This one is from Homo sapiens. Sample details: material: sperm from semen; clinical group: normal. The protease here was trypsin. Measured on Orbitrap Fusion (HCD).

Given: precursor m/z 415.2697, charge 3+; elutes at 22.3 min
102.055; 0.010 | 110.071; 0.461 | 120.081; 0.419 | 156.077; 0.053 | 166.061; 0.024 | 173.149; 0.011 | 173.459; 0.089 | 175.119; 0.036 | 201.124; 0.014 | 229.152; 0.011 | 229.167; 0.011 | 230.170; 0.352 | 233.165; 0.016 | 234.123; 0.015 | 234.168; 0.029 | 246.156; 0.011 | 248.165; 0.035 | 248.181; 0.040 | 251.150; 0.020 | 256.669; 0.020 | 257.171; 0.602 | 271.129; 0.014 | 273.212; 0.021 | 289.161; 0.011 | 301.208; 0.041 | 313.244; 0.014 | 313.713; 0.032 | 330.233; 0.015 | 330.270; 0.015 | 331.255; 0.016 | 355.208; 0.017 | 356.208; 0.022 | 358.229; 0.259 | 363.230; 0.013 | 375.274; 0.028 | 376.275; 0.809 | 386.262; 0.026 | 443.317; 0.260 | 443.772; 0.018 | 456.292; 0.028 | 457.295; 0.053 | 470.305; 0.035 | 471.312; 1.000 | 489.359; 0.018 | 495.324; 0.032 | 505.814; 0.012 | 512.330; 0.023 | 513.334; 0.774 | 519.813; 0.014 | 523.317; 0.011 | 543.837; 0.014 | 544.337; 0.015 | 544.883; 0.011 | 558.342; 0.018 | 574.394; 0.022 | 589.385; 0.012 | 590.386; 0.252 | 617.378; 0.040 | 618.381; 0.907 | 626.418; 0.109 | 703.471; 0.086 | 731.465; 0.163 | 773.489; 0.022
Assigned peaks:
y1 376.275
y2 513.334
y2++ 257.171
y3 626.418
y3++ 313.713
y4 773.489
b1 301.208
b2 358.229
b3 471.312
b4 618.381
b5 731.465
y2-H2O 495.324
a1 273.212
a2 330.233
a3 443.317
a4 590.386
a5 703.471
IH internal 251.150
Imm-H 110.071
Imm-F 120.081
tag ion 230.170
First choice: [TMT6plex]-AGLFIHK[TMT6plex]
Match confidence: confident
Precursor mass error: +1.5 ppm
Backbone bonds with an ion: 6 of 6
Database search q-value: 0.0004
Protein: WD repeat-containing protein 64 (WDR64, B1ANS9)
Organism: Homo sapiens
Stretches of unproven order: none